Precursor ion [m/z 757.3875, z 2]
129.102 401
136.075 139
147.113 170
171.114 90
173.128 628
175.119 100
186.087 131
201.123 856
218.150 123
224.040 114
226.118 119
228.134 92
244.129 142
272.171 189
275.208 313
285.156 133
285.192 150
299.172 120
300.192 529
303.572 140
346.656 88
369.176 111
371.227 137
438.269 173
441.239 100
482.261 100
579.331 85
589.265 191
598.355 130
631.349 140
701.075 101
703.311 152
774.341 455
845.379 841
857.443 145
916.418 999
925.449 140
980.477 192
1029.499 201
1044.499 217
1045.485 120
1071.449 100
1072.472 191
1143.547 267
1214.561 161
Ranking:
1. SLVANLAAANC[Trioxidation]YKK (fairly confident)
Mods: trioxidation on C11
Molecular formula: C64H108N18O22S
Calculated monoisotopic mass: 1512.7606 Da
Precursor error: -0.1 ppm
Protein match: Adenosine kinase (ADK, A0AAA9TAD8)
Order not shown by the fragments: S1-L2
Peaks accounted for: {"y1-H2O": 129.102, "immonium Y": 136.075, "y1": 147.113, "internal VA": 171.114, "a2": 173.128, "internal AN": 186.087, "b2": 201.123, "internal NL": 228.134, "y2": 275.208, "internal VAN": 285.156, "internal ANL": 299.172, "b3": 300.192, "b4": 371.227, "y3": 438.269, "y4": 589.265, "b6": 598.355, "y5": 703.311, "y6": 774.341, "y7": 845.379, "y8": 916.418, "y9": 1029.499, "y10": 1143.547}

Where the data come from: Sample: Bos taurus. Conditions of this sample: strain: German Holstein; material: kidney cortex and medulla; medium: total mixed ration, 15% crude protein. Protease: trypsin. Which instrument? Q Exactive HF.